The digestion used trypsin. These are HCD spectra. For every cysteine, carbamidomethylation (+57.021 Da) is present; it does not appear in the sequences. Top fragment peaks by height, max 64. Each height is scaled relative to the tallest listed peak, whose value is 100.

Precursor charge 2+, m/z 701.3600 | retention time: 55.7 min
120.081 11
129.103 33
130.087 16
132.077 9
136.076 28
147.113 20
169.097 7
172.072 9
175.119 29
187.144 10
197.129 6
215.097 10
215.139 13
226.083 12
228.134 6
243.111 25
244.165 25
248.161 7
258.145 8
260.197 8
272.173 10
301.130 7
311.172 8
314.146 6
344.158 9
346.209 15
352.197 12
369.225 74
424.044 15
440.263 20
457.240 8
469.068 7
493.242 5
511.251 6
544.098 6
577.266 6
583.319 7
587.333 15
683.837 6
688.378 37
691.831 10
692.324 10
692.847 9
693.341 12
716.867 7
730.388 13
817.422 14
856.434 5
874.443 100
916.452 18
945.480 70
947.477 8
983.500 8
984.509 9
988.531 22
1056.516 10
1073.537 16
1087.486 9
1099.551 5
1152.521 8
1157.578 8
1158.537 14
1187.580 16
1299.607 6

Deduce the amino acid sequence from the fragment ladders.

The precursor has m/z 701.3600 and charge 2+, which gives a neutral mass of 1400.705 Da.

Here is the y series, read from the C-terminus and starting from water plus a proton (19.018):
y1 175.119: +156.101 = R
y2 272.173: +97.054 = P
y3 369.225: +97.052 = P
y4 440.263: +71.038 = A
y5 587.333: +147.070 = F
y6 688.378: +101.045 = T
y7 817.422: +129.044 = E
y8 874.443: +57.021 = G
y9 945.480: +71.037 = A
y10 1073.537: +128.057 = Q
y11 1187.580: +114.043 = N
Whole peptide (MH+) minus the last y ion: 214.13 = a mass that would fit L/I + T

The b-ion series, read from the N-terminus, with a start of 1.007 (one proton):
b2 215.139: +214.132 = a mass that would fit L/I + T
b4 457.240: +242.101 = a mass that would fit N + Q

Sequence with mass gaps: [gap 214.132]NQAGETFAPPR.

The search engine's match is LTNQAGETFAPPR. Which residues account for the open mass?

LT accounts for the 214.132 gap (calc. 214.132).
Whole peptide: calculated 1400.705 Da, measured 1400.705.

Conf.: 0.99
Fragment assignments: y1 at 175.12, y2 at 272.17, y3 at 369.23, y4 at 440.26, y5 at 587.33, y6 at 688.38, y7 at 817.42, y8 at 874.44, y9 at 945.48, y10 at 1073.54, y11 at 1187.58, b2 at 215.14, b4 at 457.24, y3-NH3 at 352.20, y8-H2O at 856.43, y10-NH3 at 1056.52, b2-H2O at 197.13, b3-H2O at 311.17, b5-NH3 at 511.25, a2 at 187.14, prec-NH3 2+ at 692.85, internal AP at 169.10, internal NQ at 243.11, internal NQA at 314.15, internal TNQ at 344.16, imm(F) at 120.08